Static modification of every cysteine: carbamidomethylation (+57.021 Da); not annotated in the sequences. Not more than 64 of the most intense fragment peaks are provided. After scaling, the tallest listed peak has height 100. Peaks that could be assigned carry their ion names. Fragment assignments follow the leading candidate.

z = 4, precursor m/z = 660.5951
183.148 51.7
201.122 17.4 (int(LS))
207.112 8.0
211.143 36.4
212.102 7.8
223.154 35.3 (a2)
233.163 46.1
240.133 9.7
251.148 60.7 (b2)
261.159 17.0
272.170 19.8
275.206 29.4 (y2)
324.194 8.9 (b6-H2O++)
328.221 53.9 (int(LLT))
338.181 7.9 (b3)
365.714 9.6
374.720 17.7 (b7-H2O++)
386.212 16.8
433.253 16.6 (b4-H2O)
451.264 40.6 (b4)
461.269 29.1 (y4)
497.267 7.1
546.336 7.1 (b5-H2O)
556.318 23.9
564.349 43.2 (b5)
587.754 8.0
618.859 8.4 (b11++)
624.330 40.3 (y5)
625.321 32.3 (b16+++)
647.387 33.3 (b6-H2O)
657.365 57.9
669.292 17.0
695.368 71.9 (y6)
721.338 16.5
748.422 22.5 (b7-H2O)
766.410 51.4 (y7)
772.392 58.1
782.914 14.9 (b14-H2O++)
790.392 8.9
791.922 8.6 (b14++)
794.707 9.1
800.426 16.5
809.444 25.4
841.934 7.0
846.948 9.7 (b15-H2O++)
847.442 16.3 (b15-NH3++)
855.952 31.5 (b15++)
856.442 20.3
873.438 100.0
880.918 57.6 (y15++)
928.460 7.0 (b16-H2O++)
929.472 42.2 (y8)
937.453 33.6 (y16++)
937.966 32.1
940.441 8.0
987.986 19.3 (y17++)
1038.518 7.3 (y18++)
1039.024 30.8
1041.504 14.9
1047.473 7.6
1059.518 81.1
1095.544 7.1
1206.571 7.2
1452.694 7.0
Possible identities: {"HLSLLTTLSNRVCSQYAAYGEKK": "very strong, 99%"}
Modified residues: only the fixed ones
Formula: C115H187N33O36S
Calculated monoisotopic mass: 2638.3537 Da
Mass error: -0.9 ppm
Share of listed intensity explained: 52%
Bonds covered: 15 of 22
Source protein: Vitamin D-binding protein (GC, P02774)
Residues: 208-230
Neutral mass: 2638.351 Da
Order not fixed by the main ion series: H1-L2, S9-R11, V12-S14, G20-E21

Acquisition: This sample is of Homo sapiens origin. Sample conditions: material: urine; method: MStern blot, Q Exactive, 75 min gradient, DDA. Digested with trypsin. Fragmentation: HCD.